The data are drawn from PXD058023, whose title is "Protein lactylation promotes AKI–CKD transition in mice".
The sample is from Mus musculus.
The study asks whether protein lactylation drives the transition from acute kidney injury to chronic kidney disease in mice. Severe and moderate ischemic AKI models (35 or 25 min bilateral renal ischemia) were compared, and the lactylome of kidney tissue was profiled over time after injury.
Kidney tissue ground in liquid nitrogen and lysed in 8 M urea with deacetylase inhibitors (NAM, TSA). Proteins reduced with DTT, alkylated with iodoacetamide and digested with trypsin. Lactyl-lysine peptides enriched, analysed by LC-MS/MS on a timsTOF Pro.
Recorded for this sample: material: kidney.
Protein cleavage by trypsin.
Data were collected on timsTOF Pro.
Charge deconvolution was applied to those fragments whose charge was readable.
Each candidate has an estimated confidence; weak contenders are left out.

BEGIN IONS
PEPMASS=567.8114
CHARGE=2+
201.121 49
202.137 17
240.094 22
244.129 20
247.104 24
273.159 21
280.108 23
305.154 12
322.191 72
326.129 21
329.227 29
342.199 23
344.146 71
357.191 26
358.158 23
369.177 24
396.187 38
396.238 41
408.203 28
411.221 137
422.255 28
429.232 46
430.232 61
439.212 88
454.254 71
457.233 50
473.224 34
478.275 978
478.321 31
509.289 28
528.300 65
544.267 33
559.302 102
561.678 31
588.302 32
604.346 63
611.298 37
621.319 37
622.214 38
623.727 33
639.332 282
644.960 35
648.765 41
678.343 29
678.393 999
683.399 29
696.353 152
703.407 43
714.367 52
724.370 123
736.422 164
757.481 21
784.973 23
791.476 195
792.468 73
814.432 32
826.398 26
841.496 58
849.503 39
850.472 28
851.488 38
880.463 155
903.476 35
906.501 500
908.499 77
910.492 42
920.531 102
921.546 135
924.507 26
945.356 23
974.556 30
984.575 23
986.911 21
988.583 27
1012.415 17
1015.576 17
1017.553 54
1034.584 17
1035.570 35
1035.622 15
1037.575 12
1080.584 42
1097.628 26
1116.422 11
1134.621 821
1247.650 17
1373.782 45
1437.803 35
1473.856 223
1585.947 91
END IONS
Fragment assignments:
201.121  a2
322.191  y2
326.129  b3-H2O
344.146  b3
396.238  y6++
429.232  a4
439.212  b4-H2O
457.233  b4
478.275  y4
528.300  int VDIK[+72.0211]
559.302  prec-NH3++
639.332  b5-H2O
678.393  y5
696.353  b6-H2O
714.367  b6
791.476  y6
906.501  y7
1134.621  prec
Call: EVDIK[+72.0211]GVFR, likely
Precursor neutral mass: 1133.608 Da